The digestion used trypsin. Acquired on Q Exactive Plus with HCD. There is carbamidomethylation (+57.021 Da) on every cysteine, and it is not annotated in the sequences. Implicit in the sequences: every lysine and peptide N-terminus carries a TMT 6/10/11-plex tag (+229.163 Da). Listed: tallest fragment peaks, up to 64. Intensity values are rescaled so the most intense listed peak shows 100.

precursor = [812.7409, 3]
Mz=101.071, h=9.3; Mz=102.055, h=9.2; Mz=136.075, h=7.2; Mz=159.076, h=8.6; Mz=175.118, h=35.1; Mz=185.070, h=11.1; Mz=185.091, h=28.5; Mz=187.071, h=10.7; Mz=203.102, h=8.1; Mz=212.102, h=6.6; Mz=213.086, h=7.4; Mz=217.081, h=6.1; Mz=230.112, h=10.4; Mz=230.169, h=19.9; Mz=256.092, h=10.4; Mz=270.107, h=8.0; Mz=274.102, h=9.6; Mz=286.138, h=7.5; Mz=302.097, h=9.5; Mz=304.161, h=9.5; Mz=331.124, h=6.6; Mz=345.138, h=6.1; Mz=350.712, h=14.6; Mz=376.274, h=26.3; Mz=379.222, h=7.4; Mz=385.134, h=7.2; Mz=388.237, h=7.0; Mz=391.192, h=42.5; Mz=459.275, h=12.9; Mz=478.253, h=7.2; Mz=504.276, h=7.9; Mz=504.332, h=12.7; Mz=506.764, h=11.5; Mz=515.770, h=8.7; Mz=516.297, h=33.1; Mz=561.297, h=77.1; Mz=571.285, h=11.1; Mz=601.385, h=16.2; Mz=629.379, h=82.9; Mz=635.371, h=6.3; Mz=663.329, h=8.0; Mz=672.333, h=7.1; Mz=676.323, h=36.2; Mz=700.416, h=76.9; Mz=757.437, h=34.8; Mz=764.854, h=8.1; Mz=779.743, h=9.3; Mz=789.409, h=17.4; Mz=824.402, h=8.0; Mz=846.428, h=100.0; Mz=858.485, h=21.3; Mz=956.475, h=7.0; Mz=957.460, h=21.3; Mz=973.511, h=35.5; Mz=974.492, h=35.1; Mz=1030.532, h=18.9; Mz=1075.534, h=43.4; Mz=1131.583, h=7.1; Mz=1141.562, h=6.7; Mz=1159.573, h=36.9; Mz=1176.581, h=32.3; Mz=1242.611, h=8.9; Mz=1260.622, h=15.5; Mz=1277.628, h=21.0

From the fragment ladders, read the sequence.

Precursor at m/z 812.7409 and 3+, hence neutral mass 2435.201 Da.

Reading the y ions from the C-terminus, with water plus a proton (19.018) as the start:
y1 175.118: +156.100 = R
y2 304.161: +129.043 = E
y3 391.192: +87.031 = S
y4 504.276: +113.084 = L/I
y5 561.297: +57.021 = G
y6 676.323: +115.026 = D
y7 789.409: +113.086 = L/I
y8 846.428: +57.019 = G
y9 974.492: +128.064 = Q
y10 1075.534: +101.042 = T
y11 1176.581: +101.047 = T
y12 1277.628: +101.047 = T
Spacing between the final y ion and MH+: 1158.58 = an unassigned stretch

Here is the b series, read from the N-terminus and starting from a proton (1.007):
b2 388.237: +387.230 = a mass that would fit A + S, or G + T, after taking off the terminal +229.16
b3 459.275: +71.038 = A
b4 516.297: +57.022 = G
b5 629.379: +113.082 = L/I
b6 700.416: +71.037 = A
b7 757.437: +57.021 = G
b8 858.485: +101.048 = T
b9 973.511: +115.026 = D
b10 1030.532: +57.021 = G
b11 1159.573: +129.041 = E
b12 1260.622: +101.049 = T

The steps fix <gap 387.230>AGLAGTDGETTTQGLDGLSER, where a mass stands for residues that they leave open. L stands for leucine or isoleucine, which have the same mass.

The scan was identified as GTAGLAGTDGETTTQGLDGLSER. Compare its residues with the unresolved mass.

- (tmt)-GT: calculated 387.232, observed 387.230
Its calculated mass is 2435.198 Da, and the precursor gives 2435.201.

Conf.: high
What each peak is:
175.118	y1
304.161	y2
391.192	y3
504.276	y4
561.297	y5
676.323	y6
789.409	y7
846.428	y8
974.492	y9
1075.534	y10
1176.581	y11
1277.628	y12
388.237	b2
459.275	b3
516.297	b4
629.379	b5
700.416	b6
757.437	b7
858.485	b8
973.511	b9
1030.532	b10
1159.573	b11
1260.622	b12
956.475	y9-H2O
957.460	y9-NH3
1141.562	b11-H2O
1242.611	b12-H2O
601.385	a5
1131.583	a11
159.076	int GT
185.091	int TT-H2O
187.071	int GE
203.102	int TT
212.102	int TQ-H2O
217.081	int TD
230.112	int TQ
256.092	int GTD-H2O
274.102	int GTD
286.138	int GLD
302.097	int DGE
331.124	int GTDG
345.138	int AGTD
101.071	imm. Q
102.055	imm. E
230.169	tag ion